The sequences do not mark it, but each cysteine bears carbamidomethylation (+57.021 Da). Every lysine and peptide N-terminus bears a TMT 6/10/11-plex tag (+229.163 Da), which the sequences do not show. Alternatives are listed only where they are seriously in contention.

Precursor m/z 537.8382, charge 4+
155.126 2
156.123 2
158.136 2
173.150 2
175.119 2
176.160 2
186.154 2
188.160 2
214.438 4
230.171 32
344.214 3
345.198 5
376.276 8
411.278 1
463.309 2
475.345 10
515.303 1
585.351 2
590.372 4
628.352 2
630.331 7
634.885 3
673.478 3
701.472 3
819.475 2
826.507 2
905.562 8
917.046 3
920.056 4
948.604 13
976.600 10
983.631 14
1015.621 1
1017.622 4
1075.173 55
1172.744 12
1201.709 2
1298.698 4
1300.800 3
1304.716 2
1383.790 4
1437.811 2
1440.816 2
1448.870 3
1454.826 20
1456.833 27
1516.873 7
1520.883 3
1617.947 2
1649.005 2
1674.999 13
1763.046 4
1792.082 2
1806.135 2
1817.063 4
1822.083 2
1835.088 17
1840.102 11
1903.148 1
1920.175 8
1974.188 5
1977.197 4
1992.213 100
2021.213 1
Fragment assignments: 230.171 tag ion, 344.214 b1, 376.276 y1, 475.345 y2, 590.372 y3, 673.478 a2, 701.472 b2, 905.562 b4, 948.604 a5, 976.600 b5, 1172.744 y6, 1201.709 b7, 1300.800 y8
Plausible peptides: {"NKFGAPQKDVK": "90%"}
Monoisotopic mass: 2147.3238 Da
Share of listed intensity explained: 22%
Backbone bonds with an ion: 9 of 10
Protein's organism: Homo sapiens
Observed mass: 2147.324 Da
Order not shown by the fragments: P6-Q7

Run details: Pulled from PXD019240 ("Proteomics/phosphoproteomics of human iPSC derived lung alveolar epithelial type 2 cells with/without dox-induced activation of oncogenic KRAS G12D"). The sample originates from Homo sapiens. Sample conditions: strain: iPSC line with NKX2-1 GFP and SFTPC tdTomato reporters; material: iPSC-derived alveolar epithelial type 2 cells; genotype: doxycycline-inducible KRAS G12D in AAVS1; extract: whole proteome; tmt mix: doxycycline vs vehicle. Digestion protease: trypsin. Instrument = Q Exactive HF-X. Fragment m/z values are singly charged equivalents where a charge could be assigned, and as recorded otherwise.